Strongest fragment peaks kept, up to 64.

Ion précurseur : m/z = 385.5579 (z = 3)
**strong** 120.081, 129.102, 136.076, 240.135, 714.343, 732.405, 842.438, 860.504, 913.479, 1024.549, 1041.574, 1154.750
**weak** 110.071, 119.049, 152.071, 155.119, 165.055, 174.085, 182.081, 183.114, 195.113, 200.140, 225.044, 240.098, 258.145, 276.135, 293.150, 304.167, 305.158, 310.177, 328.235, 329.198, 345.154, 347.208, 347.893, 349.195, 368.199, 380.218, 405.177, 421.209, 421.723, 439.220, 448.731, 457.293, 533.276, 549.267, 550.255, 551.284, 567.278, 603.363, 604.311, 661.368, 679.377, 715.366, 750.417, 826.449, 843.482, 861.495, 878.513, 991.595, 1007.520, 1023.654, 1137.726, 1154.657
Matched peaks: 120.081 imm(F); 136.076 imm(Y); 182.081 y1; 293.150 y2-NH3; 310.177 y2; 328.235 int. KAK; 347.208 int. AKF; 405.177 int. FQE; 421.209 y3-H2O; 421.723 y6^2; 439.220 y3; 448.731 y7-NH3^2; 533.276 int. KFQE; 549.267 y4-H2O; 550.255 y4-NH3; 567.278 y4; 714.343 y5; 842.438 y6; 913.479 y7; 1024.549 y8-NH3; 1041.574 y8; 1154.657 prec
Likeliest peptide: IKAKFQEKY
Estimated probability: 99%
Mods: none
Calculated mass: 1153.6495 Da
Matched intensity: 43%
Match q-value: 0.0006
Protein's organism: Homo sapiens
Residues whose order the peaks leave open: none

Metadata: The sample material stems from Homo sapiens. The sample: material: primary tumor tissue (colon); clinical group: colorectal adenocarcinoma; extract: HLA class I peptides (W6/32 immunoprecipitation). Digestion protocol: none (no protease). The instrument used was Orbitrap Ascend.